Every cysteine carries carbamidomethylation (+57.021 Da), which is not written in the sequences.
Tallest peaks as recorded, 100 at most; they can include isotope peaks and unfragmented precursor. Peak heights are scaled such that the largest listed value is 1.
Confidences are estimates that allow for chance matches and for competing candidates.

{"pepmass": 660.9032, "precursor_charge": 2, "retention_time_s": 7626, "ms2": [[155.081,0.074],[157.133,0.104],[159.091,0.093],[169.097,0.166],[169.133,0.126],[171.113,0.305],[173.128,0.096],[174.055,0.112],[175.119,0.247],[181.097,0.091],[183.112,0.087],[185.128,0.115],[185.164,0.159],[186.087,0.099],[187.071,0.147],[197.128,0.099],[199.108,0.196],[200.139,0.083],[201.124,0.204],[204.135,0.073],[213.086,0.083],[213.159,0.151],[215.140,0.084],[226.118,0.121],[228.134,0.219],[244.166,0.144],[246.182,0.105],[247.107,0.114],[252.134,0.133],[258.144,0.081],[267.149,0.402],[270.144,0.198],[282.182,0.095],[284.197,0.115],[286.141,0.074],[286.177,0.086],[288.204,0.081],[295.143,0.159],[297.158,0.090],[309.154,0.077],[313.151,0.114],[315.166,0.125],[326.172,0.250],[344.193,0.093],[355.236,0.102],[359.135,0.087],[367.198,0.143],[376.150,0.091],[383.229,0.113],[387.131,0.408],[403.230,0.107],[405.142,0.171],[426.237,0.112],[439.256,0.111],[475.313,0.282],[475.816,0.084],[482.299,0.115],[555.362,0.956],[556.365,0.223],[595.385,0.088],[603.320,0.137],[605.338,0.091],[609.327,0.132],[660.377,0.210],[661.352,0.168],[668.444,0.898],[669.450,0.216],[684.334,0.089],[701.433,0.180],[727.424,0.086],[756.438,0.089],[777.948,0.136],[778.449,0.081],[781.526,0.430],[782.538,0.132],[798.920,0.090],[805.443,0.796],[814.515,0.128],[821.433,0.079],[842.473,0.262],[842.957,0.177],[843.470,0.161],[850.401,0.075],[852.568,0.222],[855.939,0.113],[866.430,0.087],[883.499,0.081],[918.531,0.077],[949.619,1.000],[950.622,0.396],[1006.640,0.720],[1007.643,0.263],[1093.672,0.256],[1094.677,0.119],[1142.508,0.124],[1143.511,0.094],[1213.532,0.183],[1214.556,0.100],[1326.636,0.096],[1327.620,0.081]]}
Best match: GGLSGPAILPIAVR, probability 0.99
Elemental formula: C60H105N17O16 | Calculated monoisotopic mass: 1319.7925 Da | Error: -0.5 ppm | Intensity explained: 41% | Backbone bonds with an ion: 8 of 13 | Protein's organism: Aquifex aeolicus | Order taken from the database: G1-L3, P10-V13
Peaks accounted for: y9 949.62; y5 555.36; y6 668.44; y10 1006.64; y7 781.53; y9 isotope 950.62; y9++ 475.31; y10 isotope 1007.64; y11 1093.67; y1 175.12; y5 isotope 556.37; y8 852.57; b3 228.13; y6 isotope 669.45; b4 315.17; internal-GPA 226.12; y11 isotope 1094.68; internal-IAV 284.20; internal-SGPA 313.15; internal-PAI 282.18; b4-H2O 297.16; y9++ isotope 475.82; a3 200.14; internal-GLS 258.14

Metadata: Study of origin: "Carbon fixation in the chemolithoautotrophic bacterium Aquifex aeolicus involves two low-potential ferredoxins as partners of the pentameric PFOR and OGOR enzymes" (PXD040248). The biological source of the sample is Aquifex aeolicus. The sample: strain: VF5; material: cells; medium: SME mineral medium with thiosulfate under H2/CO2; time: late exponential phase; extract: total protein extract (5% SDS), S-Trap digestion. Digestion of the proteins employed trypsin. Mass spectrometer: Q Exactive. Fragmentation method: HCD.